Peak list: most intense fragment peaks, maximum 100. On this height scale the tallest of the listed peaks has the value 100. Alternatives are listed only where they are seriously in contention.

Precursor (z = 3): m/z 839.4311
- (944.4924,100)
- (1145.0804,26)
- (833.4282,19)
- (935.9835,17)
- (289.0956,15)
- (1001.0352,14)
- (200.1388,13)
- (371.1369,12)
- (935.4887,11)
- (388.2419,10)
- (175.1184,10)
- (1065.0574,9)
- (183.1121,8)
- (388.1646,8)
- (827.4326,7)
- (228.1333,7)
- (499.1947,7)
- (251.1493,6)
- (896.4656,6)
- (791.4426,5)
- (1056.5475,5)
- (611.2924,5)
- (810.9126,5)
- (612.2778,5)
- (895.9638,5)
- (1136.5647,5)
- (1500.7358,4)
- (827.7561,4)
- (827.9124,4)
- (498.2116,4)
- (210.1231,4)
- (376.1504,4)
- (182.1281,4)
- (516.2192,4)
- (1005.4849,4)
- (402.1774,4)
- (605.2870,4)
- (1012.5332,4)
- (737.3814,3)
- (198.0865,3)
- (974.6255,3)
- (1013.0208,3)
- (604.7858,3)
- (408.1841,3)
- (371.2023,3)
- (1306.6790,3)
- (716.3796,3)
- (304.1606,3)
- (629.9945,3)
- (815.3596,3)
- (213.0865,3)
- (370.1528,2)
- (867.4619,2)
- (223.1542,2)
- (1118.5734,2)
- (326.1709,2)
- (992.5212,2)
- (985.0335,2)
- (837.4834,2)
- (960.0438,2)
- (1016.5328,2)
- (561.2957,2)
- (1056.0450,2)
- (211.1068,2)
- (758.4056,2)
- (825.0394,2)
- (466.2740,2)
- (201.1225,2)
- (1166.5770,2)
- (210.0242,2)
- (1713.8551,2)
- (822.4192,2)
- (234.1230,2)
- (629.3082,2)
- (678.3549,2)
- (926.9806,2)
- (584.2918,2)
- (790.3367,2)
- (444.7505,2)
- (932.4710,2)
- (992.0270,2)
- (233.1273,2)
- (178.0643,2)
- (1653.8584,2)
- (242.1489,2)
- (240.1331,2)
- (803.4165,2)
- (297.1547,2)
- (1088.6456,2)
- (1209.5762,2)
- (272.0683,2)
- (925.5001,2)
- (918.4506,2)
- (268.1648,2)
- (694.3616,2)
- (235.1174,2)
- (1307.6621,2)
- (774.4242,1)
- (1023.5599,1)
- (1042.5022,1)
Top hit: QVC(cam)QLPGLFSYAQHIASIDGRR [high, 99%]
Formula: C110H174N34O32S | Calculated monoisotopic mass: 2515.2754 Da | Intensity explained: 72% | Bonds covered: 11 of 21 | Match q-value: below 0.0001 | Protein match: Mitochondrial carrier homolog 2 (MTCH2, Q9Y6C9) | Protein positions: 47-68 | Neutral mass: 2515.271 Da | Residues whose order the peaks leave open: Q1-V2, S10-I15, A16-D19, G20-R21
Fragment matches:
175.1184  y1
183.1121  int(SI-H2O)
200.1388  a2
201.1225  int(SI)
210.1231  b2-H2O
211.1068  b2-NH3
223.1542  int(HI-CO)
228.1333  b2
242.1489  int(QL)
251.1493  int(HI)
268.1648  int(LPG)
289.0956  int(C(cam)Q)
370.1528  b3-H2O
371.1369  b3-NH3
388.1646  b3
388.2419  y3
402.1774  int(C(cam)QL)
498.2116  b4-H2O
499.1947  b4-NH3
516.2192  b4
611.2924  b5-H2O
612.2778  b5-NH3
629.3082  b5
737.3814  y13++
774.4242  y7
810.9126  y14++
833.4282  prec-H2O+++
867.4619  y15++
895.9638  y16++
896.4656  b8
935.4887  y17-H2O++
935.9835  y17-NH3++
944.4924  y17++
992.0270  y18-H2O++
992.5212  y18-NH3++
1001.0352  y18++
1056.0450  y19-H2O++
1056.5475  y19-NH3++
1065.0574  y19++
1136.5647  y20-NH3++
1145.0804  y20++

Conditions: Species listed for the study: Homo sapiens and Mus musculus. The enzyme used for digestion was trypsin. Acquisition instrument: Q Exactive.